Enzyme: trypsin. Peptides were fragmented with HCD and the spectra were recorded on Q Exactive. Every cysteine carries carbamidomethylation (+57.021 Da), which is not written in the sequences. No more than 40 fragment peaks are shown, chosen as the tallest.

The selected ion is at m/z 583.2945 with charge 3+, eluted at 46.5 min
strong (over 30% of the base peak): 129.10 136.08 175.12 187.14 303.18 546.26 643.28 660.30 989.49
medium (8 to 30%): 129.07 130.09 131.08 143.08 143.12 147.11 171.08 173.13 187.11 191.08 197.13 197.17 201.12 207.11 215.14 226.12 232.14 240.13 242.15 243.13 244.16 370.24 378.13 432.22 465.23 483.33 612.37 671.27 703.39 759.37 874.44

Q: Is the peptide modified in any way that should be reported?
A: None.

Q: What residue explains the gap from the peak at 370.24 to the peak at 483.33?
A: The observed gap, 113.09, agrees with the residue mass of leucine or isoleucine (L/I), 113.08.

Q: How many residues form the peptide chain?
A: A total of 14 residues.

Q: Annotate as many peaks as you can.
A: 175.12 (y1 +R) | 303.18 (y2 +Q) | 432.22 (y3 +E) | 546.26 (y4 +N) | 660.30 (y5 +N) | 759.37 (y6 +V) | 370.24 (b3 +KQL) | 483.33 (b4 +L) | 612.37 (b5 +E) | 989.49 (b8 +FDD) | 643.28 (y5-NH3) | 240.13 (b2-NH3) | 215.14 (internal LE-CO) | 242.15 (internal QL) | 243.13 (internal LE) | 378.13 (internal FDD)

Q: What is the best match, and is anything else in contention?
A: KQLLEFDDVNNEQR
Assignment confidence: 0.99

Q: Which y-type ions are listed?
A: y1, y2, y3, y4, y5 and y6.

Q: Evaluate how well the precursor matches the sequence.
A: theoretical_mz=583.2918; error=+4.6 ppm.

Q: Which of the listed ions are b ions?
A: b3, b4, b5 and b8.

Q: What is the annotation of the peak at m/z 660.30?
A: At m/z 660.30: y5, corresponding to the last 5 residues (NNEQR), charge 1+.